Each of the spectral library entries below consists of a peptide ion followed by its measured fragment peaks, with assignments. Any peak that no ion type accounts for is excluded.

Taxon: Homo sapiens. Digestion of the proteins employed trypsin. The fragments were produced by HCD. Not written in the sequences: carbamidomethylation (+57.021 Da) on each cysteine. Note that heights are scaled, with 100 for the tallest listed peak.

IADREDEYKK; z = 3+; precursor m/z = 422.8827
(129.103;75) y_1-H2O
(130.087;18) y_1-NH3
(136.076;6) immonium Y
(147.113;33) y_1
(157.134;10) a_2
(185.129;5) b_2
(257.197;3) y_2-H2O
(275.156;2) y_4-H2O²⁺
(275.208;7) y_2
(292.165;3) internal YK
(438.272;4) y_3
(484.246;7) y_7²⁺
(532.755;3) y_8-H2O²⁺
(533.242;6) y_8-NH3²⁺
(541.761;22) y_8²⁺
(567.314;2) y_4
(568.272;11) b_5-NH3
(577.279;100) y_9²⁺
(829.373;2) b_7
Estimated confidence: secure, 99%

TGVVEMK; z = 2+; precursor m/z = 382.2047
(104.053;8) immonium M
(129.103;43) y_1-H2O
(130.087;14) y_1-NH3
(131.082;42) a_2
(147.113;44) y_1
(159.077;64) b_2
(256.166;9) internal GVV
(258.145;27) b_3
(260.142;9) y_2-H2O
(278.154;93) y_2
(328.187;11) internal VVE
(385.209;12) internal GVVE
(389.186;38) y_3-H2O
(407.196;36) y_3
(506.265;100) y_4
(605.335;55) y_5
(662.355;100) y_6
Estimated confidence: secure, 99%

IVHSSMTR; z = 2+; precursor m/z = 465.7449
(110.072;46) immonium H
(112.088;3) immonium R-NH3
(158.093;3) y_1-NH3
(175.119;13) y_1
(185.165;27) a_2
(213.160;5) b_2
(225.099;7) internal HS
(237.135;7) internal VH
(259.141;2) y_2-NH3
(350.219;13) b_3
(350.664;35) y_6-H2O²⁺
(359.669;100) y_6²⁺
(400.199;5) y_7-H2O²⁺
(409.204;16) y_7²⁺
(456.739;19) parent-H2O²⁺
(494.239;14) y_4
(563.261;2) y_5-H2O
(581.272;59) y_5
(718.331;48) y_6
(817.399;3) y_7
Estimated confidence: secure, 99%